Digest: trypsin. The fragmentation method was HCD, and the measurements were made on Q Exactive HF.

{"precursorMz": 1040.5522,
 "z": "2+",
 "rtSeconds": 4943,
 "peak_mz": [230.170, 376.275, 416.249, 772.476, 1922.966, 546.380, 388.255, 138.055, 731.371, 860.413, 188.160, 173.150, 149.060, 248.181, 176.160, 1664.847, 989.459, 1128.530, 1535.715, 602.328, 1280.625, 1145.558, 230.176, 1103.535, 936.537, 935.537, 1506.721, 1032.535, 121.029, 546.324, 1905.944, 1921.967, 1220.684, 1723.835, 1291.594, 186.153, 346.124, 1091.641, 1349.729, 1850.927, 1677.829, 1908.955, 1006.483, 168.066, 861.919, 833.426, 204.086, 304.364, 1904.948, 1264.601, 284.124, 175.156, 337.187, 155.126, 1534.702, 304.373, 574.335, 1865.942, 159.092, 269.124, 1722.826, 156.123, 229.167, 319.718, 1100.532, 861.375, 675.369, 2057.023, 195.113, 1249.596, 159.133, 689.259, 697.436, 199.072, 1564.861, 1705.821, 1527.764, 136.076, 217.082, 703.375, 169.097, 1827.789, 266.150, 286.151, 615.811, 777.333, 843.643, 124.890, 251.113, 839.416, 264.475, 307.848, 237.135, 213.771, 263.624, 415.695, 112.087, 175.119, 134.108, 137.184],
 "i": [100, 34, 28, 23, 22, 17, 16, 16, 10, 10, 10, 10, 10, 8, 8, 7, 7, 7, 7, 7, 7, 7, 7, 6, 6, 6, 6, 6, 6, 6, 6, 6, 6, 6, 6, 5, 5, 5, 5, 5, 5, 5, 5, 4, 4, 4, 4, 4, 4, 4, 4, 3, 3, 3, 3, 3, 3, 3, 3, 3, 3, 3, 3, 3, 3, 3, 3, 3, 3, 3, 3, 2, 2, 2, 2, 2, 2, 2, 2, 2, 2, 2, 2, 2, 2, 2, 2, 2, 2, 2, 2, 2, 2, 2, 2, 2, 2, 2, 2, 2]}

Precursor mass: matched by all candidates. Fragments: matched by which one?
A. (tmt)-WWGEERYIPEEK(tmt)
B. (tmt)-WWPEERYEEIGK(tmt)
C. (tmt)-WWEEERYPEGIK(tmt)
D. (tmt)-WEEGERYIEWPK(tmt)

Candidate C: (tmt)-WWEEERYPEGIK(tmt). Matched b and y ions: 4 for A, 6 for B, 16 for C and 7 for D.

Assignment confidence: 99%
Peak labels:
tag ion	230.170
y1	376.275
b1	416.249
y5	772.476
y3	546.380
a1	388.255
b3	731.371
b4	860.413
y11	1664.847
b5	989.459
b6-NH3	1128.530
b2	602.328
b6	1145.558
y6 iso1	936.537
y6	935.537
y7++	546.324
y8	1220.684
b7-NH3	1291.594
y7	1091.641
y9	1349.729
internal-PEG	284.124
a2	574.335
imm(W)	159.092
y9++	675.369
imm(Y)	136.076
a3	703.375
imm(R-NH3)	112.087